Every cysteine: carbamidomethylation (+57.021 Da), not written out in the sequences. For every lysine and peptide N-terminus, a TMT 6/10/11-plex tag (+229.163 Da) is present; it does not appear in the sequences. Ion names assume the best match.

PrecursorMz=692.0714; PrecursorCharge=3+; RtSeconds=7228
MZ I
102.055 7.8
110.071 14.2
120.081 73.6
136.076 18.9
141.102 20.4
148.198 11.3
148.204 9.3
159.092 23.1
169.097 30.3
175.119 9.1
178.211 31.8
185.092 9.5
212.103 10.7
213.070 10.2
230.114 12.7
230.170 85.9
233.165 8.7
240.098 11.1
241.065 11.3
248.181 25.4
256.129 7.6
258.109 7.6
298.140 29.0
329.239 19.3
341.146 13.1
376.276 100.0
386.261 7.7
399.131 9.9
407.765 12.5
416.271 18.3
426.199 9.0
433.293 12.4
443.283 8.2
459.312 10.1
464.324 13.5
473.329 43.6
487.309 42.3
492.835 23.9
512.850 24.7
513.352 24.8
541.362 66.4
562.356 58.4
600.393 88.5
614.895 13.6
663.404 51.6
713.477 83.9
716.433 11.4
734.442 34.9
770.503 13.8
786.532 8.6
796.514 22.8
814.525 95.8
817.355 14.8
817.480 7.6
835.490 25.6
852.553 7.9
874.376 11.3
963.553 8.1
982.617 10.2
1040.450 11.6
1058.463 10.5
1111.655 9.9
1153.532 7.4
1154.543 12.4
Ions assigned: 102.055 is Imm-E, 141.102 is internal PA-CO, 159.092 is Imm-W, 169.097 is internal PA, 212.103 is internal QT-H2O, 230.114 is internal QT, 230.170 is cleaved tag, 240.098 is internal EQ-H2O, 258.109 is internal EQ, 298.140 is internal PAE, 329.239 is b1, 376.276 is y1, 416.271 is b2, 426.199 is internal PAEQ, 459.312 is a3, 487.309 is b3, 562.356 is y2, 600.393 is b4, 663.404 is y3, 713.477 is b5, 716.433 is y4-H2O, 734.442 is y4, 786.532 is a6, 796.514 is b6-H2O, 814.525 is b6, 817.480 is y5-H2O, 835.490 is y5, 963.553 is y6, 982.617 is b8, 1111.655 is b9
Proposed peptides:
1. VSALLTPAEQTATWK (confidence 0.99)
Bond coverage: 13 of 14
Source protein: Vitellogenin domain-containing protein (APOB, A0ABI7X5H2)
Species: Felis catus
Measured neutral mass: 2073.192 Da
Order taken from the database: P7-A8

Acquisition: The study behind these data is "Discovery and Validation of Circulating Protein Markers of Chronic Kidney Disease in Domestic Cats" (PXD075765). The origin of the sample is Felis catus. The study sought serum protein biomarkers for early detection of chronic kidney disease in domestic cats. Serum from cats with chronic kidney disease and healthy control cats was profiled by shotgun proteomics in two independent cohorts. The protease here was trypsin. The spectra were recorded on Orbitrap Fusion Lumos.